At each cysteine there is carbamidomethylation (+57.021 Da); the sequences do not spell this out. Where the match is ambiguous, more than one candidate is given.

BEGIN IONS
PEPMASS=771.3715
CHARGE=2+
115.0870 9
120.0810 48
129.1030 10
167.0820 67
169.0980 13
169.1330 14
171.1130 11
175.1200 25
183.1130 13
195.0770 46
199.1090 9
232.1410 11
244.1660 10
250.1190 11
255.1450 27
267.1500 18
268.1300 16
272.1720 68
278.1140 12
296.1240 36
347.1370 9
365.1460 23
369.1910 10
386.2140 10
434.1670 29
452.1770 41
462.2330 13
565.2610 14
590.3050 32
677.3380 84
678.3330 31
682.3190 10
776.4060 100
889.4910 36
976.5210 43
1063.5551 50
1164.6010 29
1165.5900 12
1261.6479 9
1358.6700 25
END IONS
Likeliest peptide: IS[+79.9663]PTSSIVSGFNPR
Probability: 99%
Alternative assignments: none
Mods: phosphorylation on S2
Calculated monoisotopic mass: 1540.7287 Da
Precursor mass error: -0.1 ppm
Explained intensity: 56%
Cleavages seen: 11 of 13
Protein: Protein CASP (NCU04124, Q1K7M7)
Residues whose order the peaks leave open: I1-S2, G10-F11
Matched peaks: 175.12 y1; 272.17 y2; 386.21 y3; 590.31 y5; 677.34 y6; 776.41 y7; 889.49 y8; 976.52 y9; 1063.56 y10; 1164.60 y11; 1261.65 y12; 255.15 y2-NH3; 369.19 y3-NH3; 183.11 b2-H3PO4; 171.11 internal PT-CO; 199.11 internal PT; 120.08 immonium F

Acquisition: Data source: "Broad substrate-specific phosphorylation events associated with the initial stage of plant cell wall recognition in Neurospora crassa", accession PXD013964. The biological source of the sample is Neurospora crassa. Conditions of this sample: strain: FGSC 2489; genotype: wild type; medium: Vogel's salts, pre-grown on 2% sucrose; treatment: D-glucose; dose: 2 mM; time: 2 minute; extract: IMAC phosphopeptide enrichment. The protein sample was treated with trypsin for digestion. Instrument: Q Exactive.